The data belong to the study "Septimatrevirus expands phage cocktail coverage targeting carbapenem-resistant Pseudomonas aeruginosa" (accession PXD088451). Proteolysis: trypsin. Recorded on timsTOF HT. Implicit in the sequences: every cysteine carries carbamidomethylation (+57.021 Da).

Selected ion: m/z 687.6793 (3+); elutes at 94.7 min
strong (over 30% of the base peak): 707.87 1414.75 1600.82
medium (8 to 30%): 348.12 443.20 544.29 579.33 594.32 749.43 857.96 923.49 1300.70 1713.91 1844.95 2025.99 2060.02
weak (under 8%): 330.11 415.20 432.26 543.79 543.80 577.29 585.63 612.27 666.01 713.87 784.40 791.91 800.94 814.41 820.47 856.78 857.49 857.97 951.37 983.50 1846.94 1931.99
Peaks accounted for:
mz,ion
432.26,y4
579.33,y5
749.43,y7
820.47,y8
543.79,y10 2+
594.32,y11 2+
1300.70,y12
1414.75,y13
707.87,y13 2+
1600.82,y14
1713.91,y15
1844.95,y16
1931.99,y17
348.12,b3
791.91,y14-H2O 2+
330.11,b3-H2O
443.20,b4-H2O
612.27,b10-H2O 2+
Top hit: ESMIWNLTHEAGIFSLGR (0.99)
Molecular formula: C92H141N25O27S; Matched intensity: 76%; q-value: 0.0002; Precursor neutral mass: 2060.016 Da; Stretches of unproven order: H9-E10, G12-I13, S15-R18